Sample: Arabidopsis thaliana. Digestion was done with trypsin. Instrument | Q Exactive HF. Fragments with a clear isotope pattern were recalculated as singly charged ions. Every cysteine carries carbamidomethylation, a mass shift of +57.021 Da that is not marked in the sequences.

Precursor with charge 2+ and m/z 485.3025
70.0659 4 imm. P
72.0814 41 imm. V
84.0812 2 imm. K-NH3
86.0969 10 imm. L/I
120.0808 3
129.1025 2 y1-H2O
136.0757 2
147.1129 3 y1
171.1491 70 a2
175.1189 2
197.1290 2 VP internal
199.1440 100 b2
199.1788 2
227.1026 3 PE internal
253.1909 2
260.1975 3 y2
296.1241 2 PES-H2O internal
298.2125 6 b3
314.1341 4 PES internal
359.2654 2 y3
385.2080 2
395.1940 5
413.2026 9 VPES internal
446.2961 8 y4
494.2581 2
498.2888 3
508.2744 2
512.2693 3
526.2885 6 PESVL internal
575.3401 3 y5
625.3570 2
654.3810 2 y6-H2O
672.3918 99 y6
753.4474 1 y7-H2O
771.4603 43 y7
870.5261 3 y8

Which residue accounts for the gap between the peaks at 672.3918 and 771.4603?
gap=99.0685; residue=valine (V); residue mass=99.0684

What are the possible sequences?
VVVPESVLK
Match probability: 99%

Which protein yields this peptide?
Large ribosomal subunit protein uL30y (RPL7B, P60040), residues 6 to 14 (other genes whose proteins hold it: 2).

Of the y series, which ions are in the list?
y1, y2, y3, y4, y5, y6, y7 and y8.